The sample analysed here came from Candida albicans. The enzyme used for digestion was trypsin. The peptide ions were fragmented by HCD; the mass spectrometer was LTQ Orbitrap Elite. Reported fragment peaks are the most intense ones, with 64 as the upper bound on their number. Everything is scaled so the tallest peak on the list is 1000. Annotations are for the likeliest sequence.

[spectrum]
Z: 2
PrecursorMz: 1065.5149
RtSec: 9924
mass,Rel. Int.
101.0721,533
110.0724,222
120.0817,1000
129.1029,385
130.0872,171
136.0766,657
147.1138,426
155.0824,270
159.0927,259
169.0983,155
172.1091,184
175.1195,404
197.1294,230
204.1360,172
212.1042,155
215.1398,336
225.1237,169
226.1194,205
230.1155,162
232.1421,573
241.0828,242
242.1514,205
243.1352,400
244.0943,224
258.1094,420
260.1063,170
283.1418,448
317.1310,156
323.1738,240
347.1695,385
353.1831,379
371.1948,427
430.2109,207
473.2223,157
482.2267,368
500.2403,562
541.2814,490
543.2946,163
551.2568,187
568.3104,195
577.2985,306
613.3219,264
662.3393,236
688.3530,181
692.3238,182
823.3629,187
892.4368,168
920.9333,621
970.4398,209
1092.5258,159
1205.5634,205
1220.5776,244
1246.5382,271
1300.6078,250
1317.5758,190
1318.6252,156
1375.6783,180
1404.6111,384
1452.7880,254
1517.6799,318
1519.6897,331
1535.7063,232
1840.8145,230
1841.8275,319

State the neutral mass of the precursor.
It comes to 2129.015 Da, via (m/z − 1.00728) × 2.

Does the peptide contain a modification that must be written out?
None to report.

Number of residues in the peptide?
Its length is 18 residues.

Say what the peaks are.
101.0721 is imm(Q); 120.0817 is imm(F); 129.1029 is y1-H2O; 130.0872 is y1-NH3; 147.1138 is y1; 215.1398 is a2; 225.1237 is b2-H2O; 243.1352 is b2; 353.1831 is b3-H2O; 371.1948 is b3; 482.2267 is b4-H2O; 500.2403 is b4; 577.2985 is y5; 613.3219 is b5; 692.3238 is y6; 823.3629 is y7; 970.4398 is y8; 1246.5382 is y10; 1317.5758 is y11; 1404.6111 is y12; 1517.6799 is y13; 1535.7063 is b13-H2O

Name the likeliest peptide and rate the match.
ELQEILSAFEFMDNTSQK - 0.99

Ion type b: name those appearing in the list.
b2, b3, b4 and b5.

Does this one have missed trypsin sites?
Missed sites: 0.